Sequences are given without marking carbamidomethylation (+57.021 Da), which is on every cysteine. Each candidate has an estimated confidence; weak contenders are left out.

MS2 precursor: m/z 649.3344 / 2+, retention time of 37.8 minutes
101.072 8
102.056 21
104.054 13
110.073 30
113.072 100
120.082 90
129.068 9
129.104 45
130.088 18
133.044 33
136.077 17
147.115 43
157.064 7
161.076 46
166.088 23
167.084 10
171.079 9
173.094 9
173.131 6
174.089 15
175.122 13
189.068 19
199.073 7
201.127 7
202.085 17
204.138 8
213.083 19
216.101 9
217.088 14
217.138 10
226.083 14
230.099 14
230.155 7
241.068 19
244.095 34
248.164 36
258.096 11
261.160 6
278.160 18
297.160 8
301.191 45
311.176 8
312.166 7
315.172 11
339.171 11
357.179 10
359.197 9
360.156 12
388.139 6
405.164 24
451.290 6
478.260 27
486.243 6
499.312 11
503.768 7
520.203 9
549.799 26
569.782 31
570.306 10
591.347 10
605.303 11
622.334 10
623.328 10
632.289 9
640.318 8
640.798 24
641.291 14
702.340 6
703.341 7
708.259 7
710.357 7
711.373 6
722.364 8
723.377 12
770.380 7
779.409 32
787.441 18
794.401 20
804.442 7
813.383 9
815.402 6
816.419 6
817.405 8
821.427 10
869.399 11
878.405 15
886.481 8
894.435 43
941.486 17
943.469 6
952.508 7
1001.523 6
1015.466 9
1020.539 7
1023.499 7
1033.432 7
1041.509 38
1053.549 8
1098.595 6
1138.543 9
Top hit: ENLFATTGYPGK
Assignment confidence: 99%
Monoisotopic mass: 1296.6350 Da
Mass error: +14.8 ppm
Share of listed intensity explained: 28%
Cleavages seen: 8 of 11
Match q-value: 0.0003
Protein match: Nucleoporin Nup37 (NUP37, Q8NFH4)
Protein positions: 264-275
Organism: Homo sapiens
Residues whose order the peaks leave open: E1-N2, T7-Y9
Peak assignments:
imm(F) 120.082
y1-18 129.104
y3 301.191
y1 147.115
b2 244.095
a1 102.056
y8 794.401
y1-17 130.088
imm(Y) 136.077
y9 941.486
b2-18 226.083
y7 723.377
y6-17 605.303
b3-18 339.171
y6 622.334
b3 357.179
a2 216.101
y2 204.138
precursor-18^2+ 640.318
b4-18 486.243

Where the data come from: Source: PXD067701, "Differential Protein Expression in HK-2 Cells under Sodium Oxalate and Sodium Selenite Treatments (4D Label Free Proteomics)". Source organism: Homo sapiens. Recorded for this sample: strain: HK-2; material: cells; treatment: sodium oxalate. Enzyme used for proteolysis: trypsin. Acquisition: HCD on Q Exactive.